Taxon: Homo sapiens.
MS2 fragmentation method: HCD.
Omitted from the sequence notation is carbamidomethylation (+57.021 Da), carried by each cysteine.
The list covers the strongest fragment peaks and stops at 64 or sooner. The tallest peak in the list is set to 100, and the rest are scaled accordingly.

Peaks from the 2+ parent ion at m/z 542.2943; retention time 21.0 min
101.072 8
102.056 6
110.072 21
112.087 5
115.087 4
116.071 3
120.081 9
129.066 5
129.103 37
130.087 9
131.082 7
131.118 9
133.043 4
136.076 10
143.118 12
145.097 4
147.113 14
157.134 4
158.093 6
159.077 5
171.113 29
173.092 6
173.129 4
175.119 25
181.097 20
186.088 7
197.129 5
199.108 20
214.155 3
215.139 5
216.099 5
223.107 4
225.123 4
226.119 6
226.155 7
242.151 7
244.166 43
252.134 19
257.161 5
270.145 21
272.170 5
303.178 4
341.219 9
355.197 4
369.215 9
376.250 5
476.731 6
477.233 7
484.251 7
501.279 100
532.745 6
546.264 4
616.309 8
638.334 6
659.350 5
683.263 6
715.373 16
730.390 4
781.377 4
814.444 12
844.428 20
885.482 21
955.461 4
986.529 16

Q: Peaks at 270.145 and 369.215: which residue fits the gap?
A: The gap comes to 99.070. The residue that fits is valine (V), residue mass 99.068.

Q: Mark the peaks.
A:
* 101.072 = immonium Q
* 112.087 = immonium R-NH3
* 145.097 = int TA-CO
* 158.093 = y(1)-NH3
* 171.113 = a(2)
* 173.092 = int TA
* 175.119 = y(1)
* 181.097 = b(2)-H2O
* 199.108 = b(2)
* 226.119 = int PQ
* 242.151 = a(3)
* 252.134 = b(3)-H2O
* 270.145 = b(3)
* 341.219 = a(4)
* 369.215 = b(4)
* 484.251 = y(4)-NH3
* 501.279 = y(4)
* 616.309 = y(5)
* 715.373 = y(6)
* 814.444 = y(7)
* 885.482 = y(8)
* 986.529 = y(9)

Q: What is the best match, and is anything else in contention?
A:
1) PTAVVDPQTR (firm)

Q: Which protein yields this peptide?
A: Choline dehydrogenase, mitochondrial (CHDH, Q8NE62), residues 524 to 533.

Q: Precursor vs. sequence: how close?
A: The error is +1.9 ppm relative to the theoretical m/z of 542.2933.